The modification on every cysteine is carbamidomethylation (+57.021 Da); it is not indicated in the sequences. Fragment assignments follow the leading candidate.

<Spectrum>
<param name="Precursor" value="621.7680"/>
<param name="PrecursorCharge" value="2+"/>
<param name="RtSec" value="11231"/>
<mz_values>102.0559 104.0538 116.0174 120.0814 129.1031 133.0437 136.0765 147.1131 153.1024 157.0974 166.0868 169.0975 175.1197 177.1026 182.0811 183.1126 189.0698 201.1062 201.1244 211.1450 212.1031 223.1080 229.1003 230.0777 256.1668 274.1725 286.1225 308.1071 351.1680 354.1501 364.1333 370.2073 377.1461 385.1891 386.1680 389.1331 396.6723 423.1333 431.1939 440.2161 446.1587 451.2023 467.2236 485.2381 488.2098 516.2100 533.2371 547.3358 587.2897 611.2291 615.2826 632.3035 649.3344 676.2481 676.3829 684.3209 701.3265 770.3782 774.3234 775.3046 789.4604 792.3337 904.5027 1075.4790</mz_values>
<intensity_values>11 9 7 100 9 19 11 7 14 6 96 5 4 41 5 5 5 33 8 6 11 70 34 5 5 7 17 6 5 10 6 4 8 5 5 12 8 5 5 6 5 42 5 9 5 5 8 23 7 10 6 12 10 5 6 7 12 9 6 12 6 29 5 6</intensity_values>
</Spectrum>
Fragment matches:
166.09	y1+ +F
223.11	y2+ +G
354.15	y3+ +M
451.20	y4+ +P
611.23	y5+ +C
157.10	b2+ +VG
256.17	b3+ +V
370.21	b4+ +N
485.24	b5+ +D
632.30	b6+ +F
792.33	b7+ +C
467.22	b5-H2O+
615.28	b6-NH3+
774.32	b7-H2O+
775.30	b7-NH3+
129.10	a2+
189.07	internal MG
201.11	internal PM-CO
229.10	internal PM
230.08	internal ND
286.12	internal PMG
308.11	internal FC
377.15	internal NDF
386.17	internal GVND
389.13	internal CPM
423.13	internal DFC
104.05	imm M
120.08	imm F
133.04	imm C(cam)
Interpretation: VGVNDFCPMGF 99%
Mods: only the fixed ones
Formula: C55H79N13O16S2
Theoretical neutral mass: 1241.5209 Da
Precursor mass error: +0.4 ppm
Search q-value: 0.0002
Source protein: Biglycan (BGN, P21810)
Residues: 315-325
Protein's organism: Homo sapiens
Measured neutral mass: 1241.521 Da
Peptide ends: one end was not made by the enzyme
Stretches of unproven order: V1-G2

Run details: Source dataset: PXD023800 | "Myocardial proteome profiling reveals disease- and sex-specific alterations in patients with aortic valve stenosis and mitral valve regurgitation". The sample originates from Homo sapiens. Sample conditions: run type: pooled QC; method: Q Exactive HF-X, label-free data-dependent acquisition, unfractionated. Proteins were proteolysed with trypsin. Method used for fragmentation: HCD.